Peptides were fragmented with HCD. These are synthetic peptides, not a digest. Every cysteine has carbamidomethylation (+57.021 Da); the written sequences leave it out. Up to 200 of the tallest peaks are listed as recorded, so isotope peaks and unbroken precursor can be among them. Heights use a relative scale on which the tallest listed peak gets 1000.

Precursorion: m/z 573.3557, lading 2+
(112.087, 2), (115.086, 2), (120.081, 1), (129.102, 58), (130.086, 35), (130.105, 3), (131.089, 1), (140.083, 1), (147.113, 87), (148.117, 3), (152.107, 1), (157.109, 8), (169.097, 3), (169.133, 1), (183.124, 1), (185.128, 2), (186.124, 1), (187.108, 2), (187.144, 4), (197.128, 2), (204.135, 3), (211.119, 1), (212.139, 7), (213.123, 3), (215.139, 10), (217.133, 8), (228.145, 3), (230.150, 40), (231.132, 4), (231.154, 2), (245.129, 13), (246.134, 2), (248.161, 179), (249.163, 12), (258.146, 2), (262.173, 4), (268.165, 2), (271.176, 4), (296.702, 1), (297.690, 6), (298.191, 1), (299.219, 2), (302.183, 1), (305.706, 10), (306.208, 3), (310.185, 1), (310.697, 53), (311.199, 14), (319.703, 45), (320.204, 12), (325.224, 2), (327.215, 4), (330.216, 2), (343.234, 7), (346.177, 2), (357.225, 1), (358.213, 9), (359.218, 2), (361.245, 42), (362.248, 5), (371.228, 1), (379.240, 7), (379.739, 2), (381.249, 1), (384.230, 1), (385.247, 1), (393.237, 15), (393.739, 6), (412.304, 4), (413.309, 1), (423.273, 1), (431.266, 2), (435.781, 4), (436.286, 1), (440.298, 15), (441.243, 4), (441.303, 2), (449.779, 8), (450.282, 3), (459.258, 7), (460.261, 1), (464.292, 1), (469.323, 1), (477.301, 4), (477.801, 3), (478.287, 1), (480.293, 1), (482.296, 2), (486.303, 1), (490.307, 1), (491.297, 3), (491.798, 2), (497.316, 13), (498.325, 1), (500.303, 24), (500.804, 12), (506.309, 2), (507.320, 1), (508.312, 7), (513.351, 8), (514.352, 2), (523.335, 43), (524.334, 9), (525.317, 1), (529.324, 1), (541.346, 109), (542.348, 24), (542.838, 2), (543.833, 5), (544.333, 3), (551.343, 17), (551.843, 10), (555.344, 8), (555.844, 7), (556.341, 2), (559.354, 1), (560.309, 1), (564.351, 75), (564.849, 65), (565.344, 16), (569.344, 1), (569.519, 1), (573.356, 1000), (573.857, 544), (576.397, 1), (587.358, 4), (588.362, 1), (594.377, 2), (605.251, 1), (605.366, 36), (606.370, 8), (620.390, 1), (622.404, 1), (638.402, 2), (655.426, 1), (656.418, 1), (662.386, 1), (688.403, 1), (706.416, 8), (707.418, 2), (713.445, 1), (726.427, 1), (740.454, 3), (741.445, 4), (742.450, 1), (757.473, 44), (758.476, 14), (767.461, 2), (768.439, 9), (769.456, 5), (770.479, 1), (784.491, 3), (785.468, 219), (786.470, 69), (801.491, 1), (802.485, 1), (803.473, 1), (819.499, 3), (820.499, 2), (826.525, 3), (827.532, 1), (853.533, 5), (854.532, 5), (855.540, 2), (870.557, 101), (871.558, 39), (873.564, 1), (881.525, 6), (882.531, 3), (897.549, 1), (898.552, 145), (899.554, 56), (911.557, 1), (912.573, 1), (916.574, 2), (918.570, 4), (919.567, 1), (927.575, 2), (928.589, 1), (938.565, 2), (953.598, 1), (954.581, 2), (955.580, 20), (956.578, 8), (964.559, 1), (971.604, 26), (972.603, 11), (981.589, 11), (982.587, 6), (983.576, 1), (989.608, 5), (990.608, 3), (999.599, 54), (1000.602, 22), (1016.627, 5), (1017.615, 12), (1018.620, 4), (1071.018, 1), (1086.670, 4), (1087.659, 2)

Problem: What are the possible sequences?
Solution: RAVLTPFLTK [99%]

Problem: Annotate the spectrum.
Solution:
imm R-NH3	112.087
imm F	120.081
y1-H2O	129.102
y1-NH3	130.086
y1-H2O iso1	130.105
y1-NH3 iso1	131.089
y1	147.113
y1 iso1	148.117
LT-CO internal	187.144
LT-H2O internal	197.128
b2-NH3	211.119
LT internal	215.139
PF-CO internal	217.133
b2	228.145
y2-H2O	230.150
y2-NH3	231.132
y2-H2O iso1	231.154
PF internal	245.129
PF internal iso1	246.134
y2	248.161
y2 iso1	249.163
b5-H2O++	262.173
b5++	271.176
a3	299.219
b3-NH3	310.185
b6-H2O++	310.697
b6-H2O++ iso1	311.199
b6++	319.703
b6++ iso1	320.204
b3	327.215
y3-H2O	343.234
TPF internal	346.177
PFL internal	358.213
PFL internal iso1	359.218
y3	361.245
y3 iso1	362.248
b7-H2O++	384.230
AVLT internal	385.247
b7++	393.237
b7++ iso1	393.739
a4	412.304
a4 iso1	413.309
b4-NH3	423.273
b4	440.298
b4 iso1	441.303
b8++	449.779
b8++ iso1	450.282
LTPF internal	459.258
LTPF internal iso1	460.261
y9-H2O++	486.303
y4-H2O	490.307
b9-H2O++	491.297
b9-H2O++ iso1	491.798
b9++	500.303
b9++ iso1	500.804
y4	508.312
a5	513.351
a5 iso1	514.352
b5-H2O	523.335
b5-H2O iso1	524.334
b5	541.346
b5 iso1	542.348
precursor-H2O++	564.351
precursor-H2O++ iso1	564.849
precursor++	573.356
precursor++ iso1	573.857
y5-H2O	587.358
y5-H2O iso1	588.362
y5	605.366
y5 iso1	606.370
b6-H2O	620.390
b6	638.402
y6-H2O	688.403
y6	706.416
y6 iso1	707.418
a7	757.473
a7 iso1	758.476
b7-H2O	767.461
b7-NH3	768.439
b7	785.468
b7 iso1	786.470
y7-H2O	801.491
y7	819.499
y7 iso1	820.499
a8	870.557
a8 iso1	871.558
b8-NH3	881.525
b8-NH3 iso1	882.531
b8	898.552
b8 iso1	899.554
y8	918.570
y8 iso1	919.567
a9	971.604
a9 iso1	972.603
b9-H2O	981.589
b9-H2O iso1	982.587
y9	989.608
y9 iso1	990.608
b9	999.599
b9 iso1	1000.602

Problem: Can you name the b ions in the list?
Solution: b2, b3, b4, b5, b6, b7, b8 and b9.